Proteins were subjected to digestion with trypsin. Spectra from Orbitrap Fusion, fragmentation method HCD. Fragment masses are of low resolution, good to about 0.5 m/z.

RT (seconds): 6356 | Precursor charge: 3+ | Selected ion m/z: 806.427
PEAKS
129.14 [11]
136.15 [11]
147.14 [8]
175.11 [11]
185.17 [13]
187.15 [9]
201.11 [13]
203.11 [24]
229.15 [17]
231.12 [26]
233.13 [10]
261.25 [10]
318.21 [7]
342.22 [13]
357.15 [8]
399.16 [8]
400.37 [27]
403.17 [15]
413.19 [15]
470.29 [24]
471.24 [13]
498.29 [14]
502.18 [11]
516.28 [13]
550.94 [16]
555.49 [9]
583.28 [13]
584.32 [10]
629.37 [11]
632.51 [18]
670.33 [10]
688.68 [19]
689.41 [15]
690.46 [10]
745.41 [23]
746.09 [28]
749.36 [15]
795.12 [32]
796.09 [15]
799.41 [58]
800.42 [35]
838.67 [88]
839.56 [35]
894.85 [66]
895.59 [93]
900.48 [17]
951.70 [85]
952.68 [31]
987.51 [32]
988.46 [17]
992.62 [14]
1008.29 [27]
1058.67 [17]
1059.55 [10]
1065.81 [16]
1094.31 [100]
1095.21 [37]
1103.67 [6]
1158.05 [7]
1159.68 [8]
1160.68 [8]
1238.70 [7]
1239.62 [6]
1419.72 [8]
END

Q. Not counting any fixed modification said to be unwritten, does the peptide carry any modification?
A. The answer is no.

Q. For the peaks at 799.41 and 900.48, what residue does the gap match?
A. It works out to 101.07, which fits threonine (T) (residue mass 101.05).

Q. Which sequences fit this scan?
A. DLLGAISGIASPYTASTPNINSVR
ID confidence: 99%

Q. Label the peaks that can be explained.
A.
175.11 y_1
799.41 y_7
400.37 y_7 2+
900.48 y_8
987.51 y_9
1058.67 y_10
1159.68 y_11
1419.72 y_13
229.15 b_2
342.22 b_3
399.16 b_4
470.29 b_5
583.28 b_6
670.33 b_7
201.11 a_2
136.15 imm Y
800.42 y_7 isotope
988.46 y_9 isotope
1059.55 y_10 isotope

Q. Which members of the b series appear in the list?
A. b2, b3, b4, b5, b6 and b7.

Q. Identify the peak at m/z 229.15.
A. The signal at m/z 229.15 corresponds to b_2, namely the first 2 residues (DL), charge 1+.

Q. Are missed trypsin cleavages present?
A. Zero missed sites.

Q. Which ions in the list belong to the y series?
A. y1, y7, y8, y9, y10, y11 and y13.